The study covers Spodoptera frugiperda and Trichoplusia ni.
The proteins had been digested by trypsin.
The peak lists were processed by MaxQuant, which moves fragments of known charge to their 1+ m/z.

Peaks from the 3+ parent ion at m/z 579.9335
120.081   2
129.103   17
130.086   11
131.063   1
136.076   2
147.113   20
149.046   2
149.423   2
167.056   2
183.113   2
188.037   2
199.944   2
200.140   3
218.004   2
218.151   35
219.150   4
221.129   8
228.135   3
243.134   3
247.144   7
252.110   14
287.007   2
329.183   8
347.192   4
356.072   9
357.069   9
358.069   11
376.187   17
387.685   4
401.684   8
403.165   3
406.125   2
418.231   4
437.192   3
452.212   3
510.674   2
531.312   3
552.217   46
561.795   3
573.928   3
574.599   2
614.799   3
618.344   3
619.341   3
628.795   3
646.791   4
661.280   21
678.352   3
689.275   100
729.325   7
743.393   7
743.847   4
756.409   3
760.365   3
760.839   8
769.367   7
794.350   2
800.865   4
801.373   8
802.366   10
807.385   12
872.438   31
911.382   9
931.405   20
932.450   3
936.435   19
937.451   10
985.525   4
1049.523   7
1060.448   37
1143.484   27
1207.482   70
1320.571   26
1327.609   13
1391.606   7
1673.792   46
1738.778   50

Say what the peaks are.
129.103 y1-H2O; 130.086 y1-NH3; 147.113 y1; 200.140 y2-H2O; 218.151 y2; 243.134 LE internal; 252.110 b2; 329.183 y3-H2O; 347.192 y3; 401.684 b7++; 418.231 y4; 437.192 b4; 531.312 y5; 552.217 b5; 573.928 precursor-H2O+++; 661.280 a6; 678.352 y6; 689.275 b6; 743.393 y7-CH4SO; 743.847 y13++; 800.865 y14++; 801.373 y14++ iso1; 802.366 b7; 807.385 y7; 872.438 y8-CH4SO; 931.405 b8; 936.435 y8; 985.525 y9-CH4SO; 1049.523 y9; 1060.448 b9; 1143.484 b10-CH4SO; 1207.482 b10; 1320.571 b11; 1327.609 b12-CH4SO; 1391.606 b12

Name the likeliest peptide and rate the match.
HNNADHLEEM[+15.9949]LAEAK
Confidence: very high, 99%
Next best: none in contention

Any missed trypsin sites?
The peptide contains none.

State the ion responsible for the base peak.
m/z 689.275 is assigned as b6, that is, the first 6 residues (HNNADH), charge 1+.